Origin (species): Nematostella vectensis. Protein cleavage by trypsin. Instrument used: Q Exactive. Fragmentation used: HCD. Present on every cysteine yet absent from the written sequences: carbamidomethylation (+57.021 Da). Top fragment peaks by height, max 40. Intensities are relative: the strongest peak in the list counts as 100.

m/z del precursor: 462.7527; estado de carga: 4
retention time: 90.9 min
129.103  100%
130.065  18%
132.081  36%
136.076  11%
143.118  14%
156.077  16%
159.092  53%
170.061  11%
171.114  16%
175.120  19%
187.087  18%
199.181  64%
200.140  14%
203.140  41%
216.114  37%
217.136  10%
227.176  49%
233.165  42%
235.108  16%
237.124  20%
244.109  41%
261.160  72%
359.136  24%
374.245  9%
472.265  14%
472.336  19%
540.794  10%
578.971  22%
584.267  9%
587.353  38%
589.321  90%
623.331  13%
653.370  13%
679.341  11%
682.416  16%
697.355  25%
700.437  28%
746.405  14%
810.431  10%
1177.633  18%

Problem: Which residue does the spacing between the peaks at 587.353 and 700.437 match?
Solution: The distance between the peaks is 113.084, which fits the residue mass of leucine or isoleucine (L/I), 113.084.

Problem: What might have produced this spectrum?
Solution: LGWDAKPGEGHLDALLR (99%)

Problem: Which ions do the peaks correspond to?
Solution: 143.118: a2 | 159.092: imm(W) | 171.114: b2 | 175.120: y1 | 359.136: GWD internal | 540.794: y10^2 | 578.971: y16^3 | 587.353: y5 | 589.321: y11^2 | 653.370: y12^2 | 700.437: y6 | 746.405: y14^2 | 1177.633: y11